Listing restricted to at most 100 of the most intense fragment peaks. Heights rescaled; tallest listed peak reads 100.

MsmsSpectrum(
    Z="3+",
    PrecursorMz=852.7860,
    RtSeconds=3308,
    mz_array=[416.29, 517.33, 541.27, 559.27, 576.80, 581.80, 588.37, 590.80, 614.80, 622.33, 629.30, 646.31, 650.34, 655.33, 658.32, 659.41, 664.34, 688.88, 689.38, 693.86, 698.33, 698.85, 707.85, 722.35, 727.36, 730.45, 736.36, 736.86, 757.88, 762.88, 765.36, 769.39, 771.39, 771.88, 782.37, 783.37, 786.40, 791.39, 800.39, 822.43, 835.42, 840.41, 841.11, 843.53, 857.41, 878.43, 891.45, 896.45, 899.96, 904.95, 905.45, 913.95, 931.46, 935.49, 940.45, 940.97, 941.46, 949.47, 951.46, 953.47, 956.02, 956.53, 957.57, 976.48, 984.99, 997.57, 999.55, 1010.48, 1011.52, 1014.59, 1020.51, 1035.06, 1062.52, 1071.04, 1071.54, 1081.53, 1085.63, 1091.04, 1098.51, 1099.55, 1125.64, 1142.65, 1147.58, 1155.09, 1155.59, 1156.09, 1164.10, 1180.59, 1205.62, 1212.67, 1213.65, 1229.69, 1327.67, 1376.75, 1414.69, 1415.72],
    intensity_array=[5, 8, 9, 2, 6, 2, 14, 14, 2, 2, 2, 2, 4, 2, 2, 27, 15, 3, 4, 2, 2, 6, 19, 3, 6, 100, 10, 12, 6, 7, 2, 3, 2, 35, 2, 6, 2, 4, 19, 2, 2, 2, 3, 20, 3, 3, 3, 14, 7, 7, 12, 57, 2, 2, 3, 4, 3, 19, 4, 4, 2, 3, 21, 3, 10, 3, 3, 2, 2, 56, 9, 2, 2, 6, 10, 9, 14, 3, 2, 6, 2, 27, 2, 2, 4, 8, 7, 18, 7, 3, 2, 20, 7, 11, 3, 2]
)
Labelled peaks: 416.29 = y4, 517.33 = y5, 588.37 = y6, 659.41 = y7, 730.45 = y8, 843.53 = y9, 957.57 = y10, 1014.59 = y11, 1085.63 = y12, 1142.65 = y13, 1229.69 = y14, 1376.75 = y15, 688.88 = y15++, 956.02 = y21++, 999.55 = y22++, 1035.06 = y23++, 1164.10 = y25++, 559.27 = b5, 783.37 = b7, 896.45 = b8, 953.47 = b9, 1010.48 = b10, 1081.53 = b11, 541.27 = b11++, 1180.59 = b12, 590.80 = b12++, 1327.67 = b13, 664.34 = b13++, 1414.69 = b14, 707.85 = b14++, 736.36 = b15++, 771.88 = b16++, 800.39 = b17++, 857.41 = b18++, 913.95 = b19++, 949.47 = b20++, 984.99 = b21++, 1020.51 = b22++, 1071.04 = b23++, 1099.55 = b24++, 1156.09 = b25++, 1205.62 = b26++, 997.57 = y11-NH3, 1212.67 = y14-NH3, 1155.09 = y25-H2O++, 1155.59 = y25-NH3++, 878.43 = b8-H2O, 581.80 = b12-H2O++, 655.33 = b13-H2O++, 698.85 = b14-H2O++, 727.36 = b15-H2O++, 762.88 = b16-H2O++, 791.39 = b17-H2O++, 904.95 = b19-H2O++, 905.45 = b19-NH3++, 940.97 = b20-NH3++, 976.48 = b21-NH3++, 1062.52 = b23-NH3++, 1147.58 = b25-NH3++, 689.38 = y15++ isotope, 736.86 = b15++ isotope, 956.53 = y21++ isotope, 1071.54 = b23++ isotope
Proposed sequence: TKEQ[+0.9840]ASHLGGAVFSGAGNIAAATGLVK (probable, 95%)
Elemental formula: C111H182N32O37
Explained intensity: 89%
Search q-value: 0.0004
Taxon: Homo sapiens
Measured neutral mass: 2555.336 Da
Order not fixed by the main ion series: T1-K2, E3-Q4

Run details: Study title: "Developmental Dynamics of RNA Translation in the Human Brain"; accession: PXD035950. Species of origin: Homo sapiens. The sample: material: cerebral cortex; time: adult. Enzyme: trypsin. Instrument used: LTQ Orbitrap Velos. Fragmentation used: CID.